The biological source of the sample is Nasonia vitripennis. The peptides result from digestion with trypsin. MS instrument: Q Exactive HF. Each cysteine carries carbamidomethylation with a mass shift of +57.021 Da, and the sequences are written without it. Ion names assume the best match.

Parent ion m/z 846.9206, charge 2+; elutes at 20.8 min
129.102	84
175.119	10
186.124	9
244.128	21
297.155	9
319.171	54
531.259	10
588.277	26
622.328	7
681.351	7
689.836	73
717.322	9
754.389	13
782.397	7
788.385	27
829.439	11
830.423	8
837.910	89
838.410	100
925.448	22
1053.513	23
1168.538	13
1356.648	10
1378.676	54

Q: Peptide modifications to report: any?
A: None to report.

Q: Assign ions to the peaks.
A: 175.12: y1; 319.17: y3; 531.26: y5; 588.28: y6; 788.39: y8; 925.45: y9; 1053.51: y10; 1168.54: y11; 1378.68: y13; 689.84: y13++; 782.40: y15++; 297.16: b3-H2O; 622.33: b6-H2O; 1356.65: b13-H2O; 837.91: precursor-H2O++; 838.41: precursor-NH3++; 186.12: internal GK

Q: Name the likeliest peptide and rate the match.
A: EGKPLDQHSLGPDGSR, probability 0.99